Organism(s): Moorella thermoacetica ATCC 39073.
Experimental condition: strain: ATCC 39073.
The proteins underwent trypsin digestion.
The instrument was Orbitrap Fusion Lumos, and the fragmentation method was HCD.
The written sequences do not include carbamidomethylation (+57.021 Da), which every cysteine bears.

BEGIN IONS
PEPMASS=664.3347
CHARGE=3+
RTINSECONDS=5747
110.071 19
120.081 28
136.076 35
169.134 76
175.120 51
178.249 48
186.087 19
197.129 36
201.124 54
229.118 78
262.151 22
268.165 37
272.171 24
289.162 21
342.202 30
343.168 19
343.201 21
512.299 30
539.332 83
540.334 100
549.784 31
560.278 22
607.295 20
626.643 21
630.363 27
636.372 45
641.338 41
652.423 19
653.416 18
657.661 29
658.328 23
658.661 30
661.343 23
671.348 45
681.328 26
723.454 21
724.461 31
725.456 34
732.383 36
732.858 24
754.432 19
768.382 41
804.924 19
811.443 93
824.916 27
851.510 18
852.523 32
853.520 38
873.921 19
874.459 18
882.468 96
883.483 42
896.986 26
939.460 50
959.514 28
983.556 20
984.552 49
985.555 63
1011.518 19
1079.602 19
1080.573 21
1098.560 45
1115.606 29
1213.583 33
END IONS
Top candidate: LNDLAAANGVGIVDIVENR and a calcium ion in place of two protons (+37.947 Da), position not fixed by the fragments (35%); else something else (65%)
Observed mass: 1989.982 Da
Ions assigned: {"175.120": "y1", "289.162": "y2", "343.168": "b3", "626.643": "y18+++", "630.363": "y5", "658.328": "parent-H2O+++", "658.661": "parent-NH3+++", "732.858": "y14++", "768.382": "y15++", "824.916": "y16++", "873.921": "y17-NH3++", "939.460": "y18++"}